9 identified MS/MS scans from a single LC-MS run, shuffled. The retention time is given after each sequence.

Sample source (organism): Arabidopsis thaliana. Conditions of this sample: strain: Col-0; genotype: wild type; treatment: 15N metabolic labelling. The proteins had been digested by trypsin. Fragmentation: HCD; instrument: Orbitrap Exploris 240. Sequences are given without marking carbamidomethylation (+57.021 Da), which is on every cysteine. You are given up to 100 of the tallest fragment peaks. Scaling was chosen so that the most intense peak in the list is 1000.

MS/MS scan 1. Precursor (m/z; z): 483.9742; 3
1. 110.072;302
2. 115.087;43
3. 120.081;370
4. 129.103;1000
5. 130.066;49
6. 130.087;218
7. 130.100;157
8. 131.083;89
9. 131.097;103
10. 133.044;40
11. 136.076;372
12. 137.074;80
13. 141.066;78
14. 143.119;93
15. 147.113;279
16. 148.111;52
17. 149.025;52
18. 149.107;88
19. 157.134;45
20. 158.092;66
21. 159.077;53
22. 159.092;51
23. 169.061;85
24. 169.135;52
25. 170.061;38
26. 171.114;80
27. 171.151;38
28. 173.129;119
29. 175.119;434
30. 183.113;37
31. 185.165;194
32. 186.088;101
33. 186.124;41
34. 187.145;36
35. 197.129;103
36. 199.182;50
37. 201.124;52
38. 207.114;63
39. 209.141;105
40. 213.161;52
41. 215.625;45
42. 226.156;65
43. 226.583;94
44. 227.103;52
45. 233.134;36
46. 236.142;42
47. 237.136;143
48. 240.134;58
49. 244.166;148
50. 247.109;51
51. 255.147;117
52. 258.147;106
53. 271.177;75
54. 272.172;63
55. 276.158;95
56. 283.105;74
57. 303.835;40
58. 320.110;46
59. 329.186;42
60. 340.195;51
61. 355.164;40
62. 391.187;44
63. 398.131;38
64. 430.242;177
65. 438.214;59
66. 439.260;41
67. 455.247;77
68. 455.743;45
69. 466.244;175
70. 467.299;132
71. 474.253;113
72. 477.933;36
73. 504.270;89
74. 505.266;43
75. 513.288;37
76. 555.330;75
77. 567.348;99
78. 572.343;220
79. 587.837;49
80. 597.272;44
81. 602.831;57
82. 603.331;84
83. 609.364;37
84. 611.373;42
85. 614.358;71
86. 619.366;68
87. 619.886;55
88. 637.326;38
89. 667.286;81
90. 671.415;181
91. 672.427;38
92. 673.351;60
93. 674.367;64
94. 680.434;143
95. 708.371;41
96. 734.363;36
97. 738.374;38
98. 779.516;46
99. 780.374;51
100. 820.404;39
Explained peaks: 147.113 -> y1, 244.166 -> y2, 572.343 -> y5, 671.415 -> y6, 555.330 -> y10²⁺, 213.161 -> b2, 567.348 -> b5, 680.434 -> b6, 779.516 -> b7, 129.103 -> y1-H2O, 130.087 -> y1-NH3, 226.156 -> y2-H2O, 185.165 -> a2
Assignment: VIKPELVVAEKPK, 0.99
tR = 23.8 min

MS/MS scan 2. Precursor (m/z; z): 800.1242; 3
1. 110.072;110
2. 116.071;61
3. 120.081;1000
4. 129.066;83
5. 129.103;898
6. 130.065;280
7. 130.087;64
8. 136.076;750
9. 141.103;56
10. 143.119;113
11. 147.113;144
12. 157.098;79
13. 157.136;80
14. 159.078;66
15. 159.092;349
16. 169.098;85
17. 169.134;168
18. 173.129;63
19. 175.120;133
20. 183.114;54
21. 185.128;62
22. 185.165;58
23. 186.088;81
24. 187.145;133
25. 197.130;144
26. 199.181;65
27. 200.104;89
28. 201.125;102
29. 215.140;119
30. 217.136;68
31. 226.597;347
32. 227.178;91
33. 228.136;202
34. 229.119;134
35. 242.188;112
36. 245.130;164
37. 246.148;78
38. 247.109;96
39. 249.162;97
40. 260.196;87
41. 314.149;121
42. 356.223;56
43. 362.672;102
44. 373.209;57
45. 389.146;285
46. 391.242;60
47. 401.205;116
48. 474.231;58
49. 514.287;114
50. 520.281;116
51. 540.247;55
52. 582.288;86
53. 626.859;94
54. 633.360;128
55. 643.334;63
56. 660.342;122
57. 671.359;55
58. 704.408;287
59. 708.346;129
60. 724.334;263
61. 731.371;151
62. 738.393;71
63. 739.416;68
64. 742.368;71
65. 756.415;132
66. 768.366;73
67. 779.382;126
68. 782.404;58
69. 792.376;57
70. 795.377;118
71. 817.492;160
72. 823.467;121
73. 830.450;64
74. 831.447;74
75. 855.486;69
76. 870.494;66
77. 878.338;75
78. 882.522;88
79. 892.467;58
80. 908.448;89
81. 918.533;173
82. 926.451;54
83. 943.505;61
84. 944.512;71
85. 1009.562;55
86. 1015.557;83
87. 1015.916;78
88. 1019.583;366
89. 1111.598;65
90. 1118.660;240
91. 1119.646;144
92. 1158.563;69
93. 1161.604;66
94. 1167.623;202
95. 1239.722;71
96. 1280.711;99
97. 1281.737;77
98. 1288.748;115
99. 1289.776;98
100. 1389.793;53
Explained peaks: 147.113 -> y1, 260.196 -> y2, 391.242 -> y3, 520.281 -> y4, 633.360 -> y5, 704.408 -> y6, 817.492 -> y7, 918.533 -> y8, 1019.583 -> y9, 1118.660 -> y10, 1288.748 -> y12, 1389.793 -> y13, 242.188 -> b2, 823.467 -> b8, 1009.562 -> b9, 1167.623 -> b11, 1280.711 -> b12, 129.103 -> y1-H2O, 130.087 -> y1-NH3, 582.288 -> PVEGAQ internal, 159.092 -> Imm-W
Assignment: LKPVEGAQWTGIVTTIAIEMLK, 0.99
tR = 91.4 min

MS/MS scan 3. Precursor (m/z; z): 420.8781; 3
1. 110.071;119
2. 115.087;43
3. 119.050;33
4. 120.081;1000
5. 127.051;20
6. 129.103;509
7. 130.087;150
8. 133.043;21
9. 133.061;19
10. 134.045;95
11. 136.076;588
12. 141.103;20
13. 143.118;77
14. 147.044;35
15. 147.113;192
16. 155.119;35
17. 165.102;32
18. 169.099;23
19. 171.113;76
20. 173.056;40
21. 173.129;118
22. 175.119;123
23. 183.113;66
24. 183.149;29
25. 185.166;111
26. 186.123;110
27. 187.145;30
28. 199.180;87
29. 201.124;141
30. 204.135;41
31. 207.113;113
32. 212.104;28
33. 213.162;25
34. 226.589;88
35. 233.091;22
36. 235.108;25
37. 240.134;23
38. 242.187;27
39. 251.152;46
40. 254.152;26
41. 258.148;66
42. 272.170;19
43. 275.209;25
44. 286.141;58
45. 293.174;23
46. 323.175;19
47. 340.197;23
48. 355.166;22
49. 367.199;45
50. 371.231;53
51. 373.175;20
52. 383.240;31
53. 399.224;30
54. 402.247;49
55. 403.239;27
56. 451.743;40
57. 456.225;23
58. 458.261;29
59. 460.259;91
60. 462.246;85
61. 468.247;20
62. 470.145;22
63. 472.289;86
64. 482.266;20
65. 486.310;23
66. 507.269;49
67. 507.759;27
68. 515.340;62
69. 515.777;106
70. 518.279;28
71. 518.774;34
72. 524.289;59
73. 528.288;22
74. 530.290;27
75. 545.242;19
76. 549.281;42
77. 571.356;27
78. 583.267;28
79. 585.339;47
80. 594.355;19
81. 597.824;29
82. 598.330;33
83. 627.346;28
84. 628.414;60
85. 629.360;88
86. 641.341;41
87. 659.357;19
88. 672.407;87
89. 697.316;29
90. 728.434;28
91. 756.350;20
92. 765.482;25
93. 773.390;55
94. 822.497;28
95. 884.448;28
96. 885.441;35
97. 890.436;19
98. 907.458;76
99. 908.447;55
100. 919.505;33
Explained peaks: 175.119 -> y1, 402.247 -> y3, 628.414 -> y5, 765.482 -> y6, 383.240 -> y6²⁺, 822.497 -> y7, 549.281 -> y9²⁺, 403.239 -> y7-NH3²⁺, 110.071 -> Imm-H, 133.043 -> Imm-C(cam), 136.076 -> Imm-Y
Assignment: YDCGHLLLNR, 0.99
Probable second peptide in the scan: VATVSLPR (2+, m/z 421.76): 171.113 -> b2, 272.170 -> y2, 371.231 -> b4, 458.261 -> b5, 472.289 -> y4, 571.356 -> y5, 672.407 -> y6
tR = 27.5 min

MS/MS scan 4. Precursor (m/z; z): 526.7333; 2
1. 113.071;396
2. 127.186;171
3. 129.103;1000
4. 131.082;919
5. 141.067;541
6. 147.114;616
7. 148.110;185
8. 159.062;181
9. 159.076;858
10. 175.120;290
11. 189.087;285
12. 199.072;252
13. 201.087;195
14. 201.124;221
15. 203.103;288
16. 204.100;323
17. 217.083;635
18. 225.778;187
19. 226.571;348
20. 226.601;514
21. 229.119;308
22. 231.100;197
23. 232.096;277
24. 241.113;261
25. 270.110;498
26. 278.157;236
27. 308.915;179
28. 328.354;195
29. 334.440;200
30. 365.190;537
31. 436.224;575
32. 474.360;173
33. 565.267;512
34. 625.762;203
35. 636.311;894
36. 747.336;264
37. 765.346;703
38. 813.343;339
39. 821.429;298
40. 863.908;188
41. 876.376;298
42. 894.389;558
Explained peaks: 147.114 -> y1, 278.157 -> y2, 365.190 -> y3, 436.224 -> y4, 565.267 -> y5, 636.311 -> y6, 765.346 -> y7, 894.389 -> y8, 159.076 -> b2, 129.103 -> y1-H2O, 747.336 -> y7-H2O, 876.376 -> y8-H2O, 141.067 -> b2-H2O, 270.110 -> b3-H2O, 131.082 -> a2, 189.087 -> SE-CO internal, 199.072 -> SE-H2O internal, 201.087 -> EA internal, 217.083 -> SE internal
Assignment: ASEEAEASMK, 0.99
tR = 15.2 min

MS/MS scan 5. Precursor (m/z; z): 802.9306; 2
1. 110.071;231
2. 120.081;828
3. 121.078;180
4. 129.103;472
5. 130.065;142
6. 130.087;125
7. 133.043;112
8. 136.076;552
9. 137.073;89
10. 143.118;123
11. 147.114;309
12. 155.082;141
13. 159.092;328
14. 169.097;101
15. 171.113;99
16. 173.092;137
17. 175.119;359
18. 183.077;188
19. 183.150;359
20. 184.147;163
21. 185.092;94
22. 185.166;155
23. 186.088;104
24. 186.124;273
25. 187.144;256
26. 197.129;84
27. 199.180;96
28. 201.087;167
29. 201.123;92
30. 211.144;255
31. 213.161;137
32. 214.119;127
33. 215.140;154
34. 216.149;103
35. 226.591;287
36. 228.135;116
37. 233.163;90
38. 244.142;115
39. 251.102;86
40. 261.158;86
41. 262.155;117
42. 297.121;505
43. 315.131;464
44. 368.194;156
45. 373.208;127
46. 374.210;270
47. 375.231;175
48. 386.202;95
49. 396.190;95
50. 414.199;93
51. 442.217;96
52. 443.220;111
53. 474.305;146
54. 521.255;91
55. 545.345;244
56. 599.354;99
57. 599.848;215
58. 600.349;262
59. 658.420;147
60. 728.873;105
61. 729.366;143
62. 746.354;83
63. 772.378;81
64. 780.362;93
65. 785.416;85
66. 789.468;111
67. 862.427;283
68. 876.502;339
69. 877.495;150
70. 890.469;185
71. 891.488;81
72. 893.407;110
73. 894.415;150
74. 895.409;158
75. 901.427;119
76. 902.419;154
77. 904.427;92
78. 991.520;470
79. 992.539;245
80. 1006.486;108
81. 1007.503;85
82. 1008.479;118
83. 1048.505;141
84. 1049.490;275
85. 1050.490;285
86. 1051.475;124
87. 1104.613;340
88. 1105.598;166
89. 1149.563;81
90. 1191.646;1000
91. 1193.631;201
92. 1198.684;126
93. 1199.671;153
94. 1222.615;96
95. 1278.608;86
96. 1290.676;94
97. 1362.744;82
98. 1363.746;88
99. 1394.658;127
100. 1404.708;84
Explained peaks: 175.119 -> y1, 474.305 -> y4, 545.345 -> y5, 658.420 -> y6, 789.468 -> y7, 876.502 -> y8, 991.520 -> y9, 1104.613 -> y10, 1191.646 -> y11, 201.087 -> b2, 315.131 -> b3, 414.199 -> b4, 183.077 -> b2-H2O, 297.121 -> b3-H2O, 396.190 -> b4-H2O, 173.092 -> a2, 386.202 -> a4
Assignment: EANVSLDSMIAVSLR, 0.90
tR = 65.8 min

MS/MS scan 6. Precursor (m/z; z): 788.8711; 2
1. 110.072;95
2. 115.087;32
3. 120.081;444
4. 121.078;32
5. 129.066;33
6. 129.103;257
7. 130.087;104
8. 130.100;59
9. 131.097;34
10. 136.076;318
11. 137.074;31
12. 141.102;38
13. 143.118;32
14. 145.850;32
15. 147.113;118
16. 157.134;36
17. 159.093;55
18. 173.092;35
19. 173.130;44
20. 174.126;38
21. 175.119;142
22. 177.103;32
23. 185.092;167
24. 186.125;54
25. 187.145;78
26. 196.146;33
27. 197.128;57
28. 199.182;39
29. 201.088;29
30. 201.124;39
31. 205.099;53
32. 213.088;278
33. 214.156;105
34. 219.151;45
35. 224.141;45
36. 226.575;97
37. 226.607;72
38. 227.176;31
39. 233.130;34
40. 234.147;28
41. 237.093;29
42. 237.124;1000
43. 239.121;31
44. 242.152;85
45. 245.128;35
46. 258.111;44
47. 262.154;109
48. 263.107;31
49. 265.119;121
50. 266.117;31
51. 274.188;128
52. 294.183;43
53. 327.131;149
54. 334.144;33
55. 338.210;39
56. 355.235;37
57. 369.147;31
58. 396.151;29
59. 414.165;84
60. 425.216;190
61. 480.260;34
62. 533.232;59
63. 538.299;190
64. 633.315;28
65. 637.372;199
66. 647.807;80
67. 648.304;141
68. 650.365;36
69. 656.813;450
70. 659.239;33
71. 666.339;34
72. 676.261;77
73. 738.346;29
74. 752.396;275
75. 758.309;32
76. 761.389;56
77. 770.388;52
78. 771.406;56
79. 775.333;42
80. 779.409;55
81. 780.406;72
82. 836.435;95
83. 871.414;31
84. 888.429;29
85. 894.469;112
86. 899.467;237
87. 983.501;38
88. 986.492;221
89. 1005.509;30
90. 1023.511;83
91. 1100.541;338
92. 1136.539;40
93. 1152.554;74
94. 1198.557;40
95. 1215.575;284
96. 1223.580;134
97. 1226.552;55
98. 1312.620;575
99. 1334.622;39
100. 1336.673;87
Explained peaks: 175.119 -> y1, 262.154 -> y2, 425.216 -> y3, 538.299 -> y4, 637.372 -> y5, 752.396 -> y6, 899.467 -> y7, 986.492 -> y8, 1100.541 -> y9, 1215.575 -> y10, 1312.620 -> y11, 656.813 -> y11²⁺, 738.346 -> y12²⁺, 265.119 -> b2, 245.128 -> y2-NH3, 647.807 -> y11-H2O²⁺, 648.304 -> y11-NH3²⁺, 237.124 -> a2, 185.092 -> PD-CO internal, 213.088 -> PD internal, 327.131 -> PDN internal, 414.165 -> PDNS internal, 676.261 -> PDNSFD internal, 120.081 -> Imm-F, 136.076 -> Imm-Y
Assignment: TYPDNSFDVIYSR, 0.99
Probable second peptide in the scan: QLIAEEGYSVVDVR (2+, m/z 789.42): 242.152 -> b2, 274.188 -> y2, 355.235 -> b3, 894.469 -> y8, 1023.511 -> y9, 1152.554 -> y10, 1336.673 -> y12
tR = 47.8 min

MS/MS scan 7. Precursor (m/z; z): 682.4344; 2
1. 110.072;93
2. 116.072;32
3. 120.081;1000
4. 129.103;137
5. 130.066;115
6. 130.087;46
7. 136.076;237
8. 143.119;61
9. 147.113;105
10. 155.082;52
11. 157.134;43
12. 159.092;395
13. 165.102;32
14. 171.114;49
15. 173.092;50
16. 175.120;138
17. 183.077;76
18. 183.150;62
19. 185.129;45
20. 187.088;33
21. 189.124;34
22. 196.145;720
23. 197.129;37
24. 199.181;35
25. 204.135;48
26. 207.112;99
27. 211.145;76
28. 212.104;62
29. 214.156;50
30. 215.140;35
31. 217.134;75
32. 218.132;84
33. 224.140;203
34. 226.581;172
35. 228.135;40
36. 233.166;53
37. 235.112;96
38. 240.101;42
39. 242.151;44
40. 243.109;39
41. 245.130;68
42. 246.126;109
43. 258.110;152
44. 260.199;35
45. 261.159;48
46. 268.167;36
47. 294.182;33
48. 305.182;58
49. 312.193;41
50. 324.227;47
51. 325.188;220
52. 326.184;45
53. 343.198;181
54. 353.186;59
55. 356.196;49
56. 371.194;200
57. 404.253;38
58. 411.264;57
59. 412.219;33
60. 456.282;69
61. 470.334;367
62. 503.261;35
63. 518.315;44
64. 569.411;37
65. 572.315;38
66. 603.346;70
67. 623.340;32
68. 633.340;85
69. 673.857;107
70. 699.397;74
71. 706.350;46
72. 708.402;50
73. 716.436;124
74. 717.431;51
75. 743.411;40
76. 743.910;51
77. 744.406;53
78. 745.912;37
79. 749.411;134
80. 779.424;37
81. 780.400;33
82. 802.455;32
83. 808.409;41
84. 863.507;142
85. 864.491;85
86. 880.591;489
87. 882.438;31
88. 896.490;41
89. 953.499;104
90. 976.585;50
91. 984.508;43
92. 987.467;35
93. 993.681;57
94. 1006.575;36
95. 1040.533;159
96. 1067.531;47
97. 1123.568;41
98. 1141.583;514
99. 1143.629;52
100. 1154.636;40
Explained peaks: 147.113 -> y1, 260.199 -> y2, 470.334 -> y4, 569.411 -> y5, 880.591 -> y8, 993.681 -> y9, 258.110 -> b3, 371.194 -> b4, 129.103 -> y1-H2O, 130.087 -> y1-NH3, 183.077 -> b2-H2O, 240.101 -> b3-H2O, 353.186 -> b4-H2O, 173.092 -> a2, 343.198 -> a4
Assignment: EAGLIPTLVPLIK, 0.99
tR = 75.7 min

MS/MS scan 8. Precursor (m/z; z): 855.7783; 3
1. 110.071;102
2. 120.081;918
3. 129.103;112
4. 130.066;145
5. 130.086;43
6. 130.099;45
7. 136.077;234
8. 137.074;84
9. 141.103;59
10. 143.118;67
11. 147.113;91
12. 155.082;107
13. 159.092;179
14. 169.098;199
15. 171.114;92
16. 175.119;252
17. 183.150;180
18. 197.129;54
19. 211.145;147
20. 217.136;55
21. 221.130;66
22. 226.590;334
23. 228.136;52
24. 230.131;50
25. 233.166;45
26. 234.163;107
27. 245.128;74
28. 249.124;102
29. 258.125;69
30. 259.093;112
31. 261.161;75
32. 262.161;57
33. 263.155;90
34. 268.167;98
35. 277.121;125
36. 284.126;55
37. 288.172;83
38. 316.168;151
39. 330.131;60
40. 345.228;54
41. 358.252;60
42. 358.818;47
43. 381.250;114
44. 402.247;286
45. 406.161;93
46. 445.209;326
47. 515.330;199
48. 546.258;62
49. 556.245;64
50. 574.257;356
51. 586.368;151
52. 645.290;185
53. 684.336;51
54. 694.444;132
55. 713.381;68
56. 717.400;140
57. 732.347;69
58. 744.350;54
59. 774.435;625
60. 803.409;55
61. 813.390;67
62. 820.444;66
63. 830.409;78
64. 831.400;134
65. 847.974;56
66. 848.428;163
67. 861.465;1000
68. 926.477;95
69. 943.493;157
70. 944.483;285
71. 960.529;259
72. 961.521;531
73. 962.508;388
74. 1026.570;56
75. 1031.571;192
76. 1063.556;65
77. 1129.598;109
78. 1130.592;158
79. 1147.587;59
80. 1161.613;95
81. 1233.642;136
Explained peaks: 175.119 -> y1, 345.228 -> y3, 402.247 -> y4, 515.330 -> y5, 586.368 -> y6, 717.400 -> y7, 774.435 -> y8, 861.465 -> y9, 960.529 -> y10, 1031.571 -> y11, 249.124 -> b2, 848.428 -> b8, 1129.598 -> b11, 830.409 -> b8-H2O, 831.400 -> b8-NH3, 943.493 -> b9-H2O, 944.483 -> b9-NH3, 221.130 -> a2, 141.103 -> PA-CO internal, 143.118 -> LG-CO internal, 169.098 -> PA internal, 171.114 -> LG internal, 183.150 -> IP-CO internal, 211.145 -> IP internal, 228.136 -> LGG internal, 259.093 -> EE internal, 277.121 -> FE internal, 316.168 -> PAF internal, 330.131 -> EEA internal, 381.250 -> VIPA internal, 406.161 -> FEE internal, 445.209 -> PAFE internal, 645.290 -> PAFEEA internal, 120.081 -> Imm-F
Assignment: FTLGSNEVIPAFEEAVSGMALGGIR, 0.99
tR = 95.7 min

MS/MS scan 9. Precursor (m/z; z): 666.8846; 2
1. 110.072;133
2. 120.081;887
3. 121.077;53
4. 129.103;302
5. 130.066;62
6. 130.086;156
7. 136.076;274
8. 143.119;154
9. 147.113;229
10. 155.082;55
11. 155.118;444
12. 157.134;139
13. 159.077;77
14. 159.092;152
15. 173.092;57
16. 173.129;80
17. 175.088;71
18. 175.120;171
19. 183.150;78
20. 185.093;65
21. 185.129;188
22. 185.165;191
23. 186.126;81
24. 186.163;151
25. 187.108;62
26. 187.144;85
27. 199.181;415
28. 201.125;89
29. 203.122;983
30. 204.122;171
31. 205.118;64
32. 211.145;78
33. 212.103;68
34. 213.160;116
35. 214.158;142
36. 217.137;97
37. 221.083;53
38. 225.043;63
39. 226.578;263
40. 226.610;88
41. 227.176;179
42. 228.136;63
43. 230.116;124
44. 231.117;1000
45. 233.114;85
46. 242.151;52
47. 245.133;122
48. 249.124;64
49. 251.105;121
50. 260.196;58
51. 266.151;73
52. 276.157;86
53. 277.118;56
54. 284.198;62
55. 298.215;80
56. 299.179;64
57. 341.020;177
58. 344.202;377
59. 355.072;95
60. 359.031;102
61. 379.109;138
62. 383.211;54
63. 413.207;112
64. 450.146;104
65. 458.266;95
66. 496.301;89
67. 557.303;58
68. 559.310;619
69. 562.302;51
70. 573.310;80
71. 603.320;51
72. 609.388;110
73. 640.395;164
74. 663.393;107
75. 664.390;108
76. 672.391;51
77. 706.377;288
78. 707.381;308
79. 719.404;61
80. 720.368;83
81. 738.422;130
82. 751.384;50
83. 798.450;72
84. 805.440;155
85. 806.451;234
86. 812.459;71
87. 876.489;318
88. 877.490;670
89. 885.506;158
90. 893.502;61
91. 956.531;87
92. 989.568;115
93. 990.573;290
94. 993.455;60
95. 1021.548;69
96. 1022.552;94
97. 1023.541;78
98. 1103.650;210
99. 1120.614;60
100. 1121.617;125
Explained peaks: 147.113 -> y1, 276.157 -> y2, 559.310 -> y5, 706.377 -> y6, 805.440 -> y7, 876.489 -> y8, 989.568 -> y9, 231.117 -> b2, 344.202 -> b3, 129.103 -> y1-H2O, 130.086 -> y1-NH3, 609.388 -> b6-H2O, 203.122 -> a2, 284.198 -> IAV internal, 298.215 -> LIA internal, 413.207 -> PSVE internal, 120.081 -> Imm-F
Assignment: VMLIAVFPSVEK, 0.99
tR = 65.4 min